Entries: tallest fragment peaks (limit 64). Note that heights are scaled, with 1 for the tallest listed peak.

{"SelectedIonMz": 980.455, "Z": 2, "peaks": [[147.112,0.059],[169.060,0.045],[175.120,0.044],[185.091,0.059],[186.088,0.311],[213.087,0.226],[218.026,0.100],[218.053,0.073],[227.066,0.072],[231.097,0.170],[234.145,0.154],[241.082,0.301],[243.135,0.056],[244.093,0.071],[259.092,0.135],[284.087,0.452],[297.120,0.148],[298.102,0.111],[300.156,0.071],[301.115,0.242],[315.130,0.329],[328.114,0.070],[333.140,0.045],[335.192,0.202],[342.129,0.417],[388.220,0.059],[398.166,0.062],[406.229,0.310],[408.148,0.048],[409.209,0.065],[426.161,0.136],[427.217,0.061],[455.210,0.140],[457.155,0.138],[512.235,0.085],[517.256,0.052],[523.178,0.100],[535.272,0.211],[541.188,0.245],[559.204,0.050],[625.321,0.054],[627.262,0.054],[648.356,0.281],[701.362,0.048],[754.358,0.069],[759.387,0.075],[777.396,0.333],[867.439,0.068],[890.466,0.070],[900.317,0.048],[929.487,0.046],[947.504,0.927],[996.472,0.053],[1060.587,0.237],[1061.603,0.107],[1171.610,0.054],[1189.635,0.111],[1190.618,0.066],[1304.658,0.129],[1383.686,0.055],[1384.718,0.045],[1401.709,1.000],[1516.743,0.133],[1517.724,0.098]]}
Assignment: EEGQDPDEIGIELEATSK [99%]
Modified residues: none
Formula: C81H130N20O36
Share of listed intensity explained: 82%
Backbone bonds with an ion: 14 of 17
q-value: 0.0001
Protein's organism: Homo sapiens
Observed mass: 1958.895 Da
Interpreted peaks:
147.112  y(1)
234.145  y(2)
335.192  y(3)
406.229  y(4)
535.272  y(5)
648.356  y(6)
777.396  y(7)
947.504  y(9)
1060.587  y(10)
1189.635  y(11)
1304.658  y(12)
1401.709  y(13)
701.362  y(13)++
1516.743  y(14)
259.092  b(2)
559.204  b(5)
900.317  b(8)
388.220  y(4)-H2O
517.256  y(5)-H2O
759.387  y(7)-H2O
929.487  y(9)-H2O
1171.610  y(11)-H2O
1383.686  y(13)-H2O
241.082  b(2)-H2O
298.102  b(3)-H2O
426.161  b(4)-H2O
541.188  b(5)-H2O
231.097  a(2)
185.091  DP-CO internal
186.088  GQ internal
213.087  DP internal
243.135  EI internal
244.093  QD internal
297.120  EGQ-H2O internal
300.156  EIG internal
301.115  GQD internal
315.130  EGQ internal
328.114  DPD internal
342.129  PDE internal
398.166  GQDP internal
455.210  PDEI internal
457.155  DPDE internal
512.235  PDEIG internal
625.321  PDEIGI internal

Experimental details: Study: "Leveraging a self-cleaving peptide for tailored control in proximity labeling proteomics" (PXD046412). This one is from Homo sapiens. The study tests a T2A self-cleaving peptide and a non-cleavable mutant as matched controls for TurboID proximity labeling, so that the protein of interest is present in both experimental and control setups. It is applied to find interactors of the glucocorticoid receptor and the SARS-CoV-2 nucleocapsid and NSP7 proteins in doxycycline-inducible human cells. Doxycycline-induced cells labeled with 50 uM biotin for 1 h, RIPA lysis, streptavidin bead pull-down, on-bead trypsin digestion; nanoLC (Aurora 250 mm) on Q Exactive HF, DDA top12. The sample: material: cells; extract: streptavidin pull-down of biotinylated proteins. Proteins were digested with trypsin. Tandem mass spectra were obtained on Q Exactive HF. Charge deconvolution was applied to those fragments whose charge was readable.